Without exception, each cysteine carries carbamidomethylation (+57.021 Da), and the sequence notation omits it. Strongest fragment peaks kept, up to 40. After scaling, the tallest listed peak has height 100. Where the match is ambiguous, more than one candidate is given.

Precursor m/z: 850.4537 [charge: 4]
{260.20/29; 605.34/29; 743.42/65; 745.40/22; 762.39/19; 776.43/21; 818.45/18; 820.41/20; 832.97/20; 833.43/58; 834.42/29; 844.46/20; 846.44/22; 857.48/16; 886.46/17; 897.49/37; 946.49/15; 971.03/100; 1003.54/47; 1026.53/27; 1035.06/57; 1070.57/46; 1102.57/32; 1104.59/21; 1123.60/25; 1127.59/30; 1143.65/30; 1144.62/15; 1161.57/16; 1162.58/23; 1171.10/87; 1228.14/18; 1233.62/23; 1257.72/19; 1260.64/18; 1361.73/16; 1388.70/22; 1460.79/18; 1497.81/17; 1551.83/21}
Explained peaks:
ion	m/z
y(5)	605.34
b(6)	762.39
y(7)	818.45
b(7)	833.43
y(8)	946.49
y(9)	1003.54
y(10)	1102.57
b(21)-H2O(2+)	1104.59
b(11)	1161.57
b(12)	1260.64
b(13)	1388.70
y(14)	1497.81
Plausible peptides:
1) ERESFLAPSSGVQPTLAMPNIAVGQNVTVTER 90%
PTMs: none; Formula: C146H240N42O49S; Precursor mass error: +16.4 ppm; Intensity explained: 26%; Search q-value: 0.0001; Order not fixed by the main ion series: E1-L6, P8-G11, P14-M18, P19-A22, N26-V27, T28-R32

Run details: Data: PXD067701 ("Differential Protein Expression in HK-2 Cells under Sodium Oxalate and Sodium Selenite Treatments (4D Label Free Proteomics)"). Taxonomy: Homo sapiens. Proteolysis: trypsin. Precursors were fragmented using HCD; instrument: Q Exactive.